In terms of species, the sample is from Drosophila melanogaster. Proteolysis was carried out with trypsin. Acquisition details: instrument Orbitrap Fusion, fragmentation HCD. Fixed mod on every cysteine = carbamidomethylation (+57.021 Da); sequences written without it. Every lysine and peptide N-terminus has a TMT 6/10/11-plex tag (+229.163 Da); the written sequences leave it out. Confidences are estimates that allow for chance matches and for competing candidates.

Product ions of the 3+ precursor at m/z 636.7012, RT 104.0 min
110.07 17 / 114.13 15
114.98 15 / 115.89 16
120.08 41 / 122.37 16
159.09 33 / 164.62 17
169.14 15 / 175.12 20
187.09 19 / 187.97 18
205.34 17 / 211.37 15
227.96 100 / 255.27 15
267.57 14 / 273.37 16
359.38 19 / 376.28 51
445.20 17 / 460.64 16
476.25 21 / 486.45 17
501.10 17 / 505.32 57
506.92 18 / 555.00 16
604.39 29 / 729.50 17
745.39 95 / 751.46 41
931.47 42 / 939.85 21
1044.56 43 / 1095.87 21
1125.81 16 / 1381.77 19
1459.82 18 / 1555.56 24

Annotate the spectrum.
376.28  y1
505.32  y2
604.39  y3
751.46  y4
745.39  b5
931.47  b6
1044.56  b7
120.08  imm. F
159.09  imm. W

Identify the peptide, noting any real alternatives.
* DLASEWILFVEK - 0.99

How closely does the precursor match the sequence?
Since the calculated m/z is 636.7009, the error works out to +0.4 ppm.

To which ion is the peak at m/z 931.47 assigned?
m/z 931.47: b6, the first 6 residues (DLASEW), charge 1+.

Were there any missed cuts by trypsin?
None.